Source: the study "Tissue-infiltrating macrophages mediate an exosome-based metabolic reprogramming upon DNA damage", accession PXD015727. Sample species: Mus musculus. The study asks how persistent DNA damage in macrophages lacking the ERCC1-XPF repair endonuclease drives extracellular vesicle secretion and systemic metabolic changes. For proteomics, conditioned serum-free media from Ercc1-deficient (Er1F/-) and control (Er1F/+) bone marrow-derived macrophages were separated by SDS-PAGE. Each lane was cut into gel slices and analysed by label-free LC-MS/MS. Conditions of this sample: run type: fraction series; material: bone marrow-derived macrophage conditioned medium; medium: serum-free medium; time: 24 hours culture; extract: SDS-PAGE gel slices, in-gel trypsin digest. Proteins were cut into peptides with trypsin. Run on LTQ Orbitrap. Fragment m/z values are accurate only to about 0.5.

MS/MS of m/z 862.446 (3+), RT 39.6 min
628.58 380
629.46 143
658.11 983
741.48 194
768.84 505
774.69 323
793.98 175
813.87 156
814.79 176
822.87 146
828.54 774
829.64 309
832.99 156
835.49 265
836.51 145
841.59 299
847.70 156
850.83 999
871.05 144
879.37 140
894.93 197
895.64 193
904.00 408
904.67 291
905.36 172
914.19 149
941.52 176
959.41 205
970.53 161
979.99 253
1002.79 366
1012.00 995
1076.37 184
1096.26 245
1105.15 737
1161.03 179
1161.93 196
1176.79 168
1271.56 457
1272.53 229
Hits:
1. YTLGESQGYKGSPM(ox)EISLPIALSK - 99%
Mods: oxidation on M14; Calculated mass: 2584.3095 Da; Intensity explained: 52%; Backbone bonds with an ion: 10 of 23; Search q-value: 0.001; From protein: Leukotriene A-4 hydrolase (Lta4h, P24527); Species: Mus musculus; Neutral mass: 2584.316 Da; Stretches of unproven order: Y1-T2, L3-E5, S6-Q7, G8-Y9, K10-S12, P13-E15, P19-L22, S23-K24
Interpreted peaks: 628.58: y(6), 629.46: y(6) M+1, 658.11: y(12)(2+), 741.48: y(7), 774.69: y(22)(3+), 793.98: y(15)(2+), 813.87: b(15)-18(2+), 822.87: b(15)(2+), 828.54: y(8), 829.64: y(8) M+1, 879.37: b(16)(2+), 904.00: y(17)(2+), 941.52: y(9), 970.53: b(18)-18(2+), 1012.00: y(19)(2+), 1161.03: y(22)(2+), 1176.79: b(22)(2+), 1271.56: b(12), 1272.53: b(12) M+1